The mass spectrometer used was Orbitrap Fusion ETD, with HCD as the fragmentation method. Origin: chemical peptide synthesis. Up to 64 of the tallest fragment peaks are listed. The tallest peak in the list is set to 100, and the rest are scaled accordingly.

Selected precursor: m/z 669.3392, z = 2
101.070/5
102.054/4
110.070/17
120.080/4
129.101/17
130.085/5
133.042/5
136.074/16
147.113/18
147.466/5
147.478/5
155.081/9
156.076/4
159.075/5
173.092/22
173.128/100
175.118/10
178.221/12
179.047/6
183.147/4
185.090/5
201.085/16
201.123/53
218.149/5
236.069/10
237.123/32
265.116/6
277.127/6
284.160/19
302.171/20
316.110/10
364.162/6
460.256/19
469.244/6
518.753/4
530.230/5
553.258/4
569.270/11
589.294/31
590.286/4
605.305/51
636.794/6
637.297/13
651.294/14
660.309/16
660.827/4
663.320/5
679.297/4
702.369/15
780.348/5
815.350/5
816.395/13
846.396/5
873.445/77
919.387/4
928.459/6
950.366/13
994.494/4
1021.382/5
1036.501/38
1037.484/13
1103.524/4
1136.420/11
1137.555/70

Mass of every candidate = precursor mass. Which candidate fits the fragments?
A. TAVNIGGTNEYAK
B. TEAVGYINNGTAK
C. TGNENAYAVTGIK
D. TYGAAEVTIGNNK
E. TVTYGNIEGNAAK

Answer: E, TVTYGNIEGNAAK.

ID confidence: 99%
Labelled peaks: 102.05 imm(E); 129.10 y(1)-H2O; 130.09 y(1)-NH3; 136.07 imm(Y); 147.11 y(1); 173.13 a(2); 201.12 b(2); 218.15 y(2); 237.12 int(TY-CO); 265.12 int(TY); 284.16 b(3)-H2O; 302.17 b(3); 460.26 y(5); 518.75 y(10)^2+; 569.27 y(11)^2+; 589.29 y(6); 660.83 precursor-NH3^2+; 702.37 y(7); 873.45 y(9); 1036.50 y(10); 1103.52 b(11)-NH3; 1137.56 y(11)